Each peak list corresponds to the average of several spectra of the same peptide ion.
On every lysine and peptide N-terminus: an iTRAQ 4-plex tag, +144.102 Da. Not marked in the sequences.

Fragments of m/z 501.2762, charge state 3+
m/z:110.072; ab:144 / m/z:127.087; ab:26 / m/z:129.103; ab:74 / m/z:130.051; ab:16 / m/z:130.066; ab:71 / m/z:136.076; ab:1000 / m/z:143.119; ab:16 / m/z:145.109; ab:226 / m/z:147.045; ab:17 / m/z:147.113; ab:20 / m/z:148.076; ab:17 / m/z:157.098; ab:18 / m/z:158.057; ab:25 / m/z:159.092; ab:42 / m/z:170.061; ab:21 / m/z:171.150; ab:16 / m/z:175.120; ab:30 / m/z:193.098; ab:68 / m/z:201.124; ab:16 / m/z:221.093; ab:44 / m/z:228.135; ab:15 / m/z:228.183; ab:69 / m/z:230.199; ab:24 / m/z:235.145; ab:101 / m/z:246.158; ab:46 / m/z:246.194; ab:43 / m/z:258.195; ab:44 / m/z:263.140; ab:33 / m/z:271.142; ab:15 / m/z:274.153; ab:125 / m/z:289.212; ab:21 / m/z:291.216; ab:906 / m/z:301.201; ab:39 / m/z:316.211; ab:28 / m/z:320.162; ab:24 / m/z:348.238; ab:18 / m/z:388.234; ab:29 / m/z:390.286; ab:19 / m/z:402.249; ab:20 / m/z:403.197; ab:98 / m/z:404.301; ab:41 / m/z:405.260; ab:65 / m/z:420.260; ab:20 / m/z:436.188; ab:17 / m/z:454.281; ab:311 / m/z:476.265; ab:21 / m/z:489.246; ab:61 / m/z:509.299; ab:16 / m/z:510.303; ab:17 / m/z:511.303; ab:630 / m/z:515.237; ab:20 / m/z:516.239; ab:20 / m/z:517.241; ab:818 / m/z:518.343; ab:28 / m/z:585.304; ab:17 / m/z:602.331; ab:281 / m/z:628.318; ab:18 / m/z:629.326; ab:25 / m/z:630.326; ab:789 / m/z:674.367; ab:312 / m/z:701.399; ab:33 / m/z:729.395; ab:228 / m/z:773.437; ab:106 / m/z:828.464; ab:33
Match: EENLVVYGYK - very high
Mods: only the fixed ones
Share of listed intensity explained: 83%
Bond coverage: 9 of 9
Residues whose order the peaks leave open: none
Ions assigned:
136.076	imm. Y
291.216	y1+
517.241	b3+
630.326	b4+
511.303	y3+
674.367	y4+
454.281	y2+
602.331	a4+
729.395	b5+
145.109	tag ion
274.153	b1+
773.437	y5+
235.145	internal VY-CO
403.197	b2+
193.098	internal YG-CO
489.246	a3+
246.158	a1+
221.093	internal YG
828.464	b6+
263.140	internal VY
701.399	a5+
320.162	internal VYG
228.135	internal NL

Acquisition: The sample under study is from Plasmodium falciparum. Fragmentation = HCD.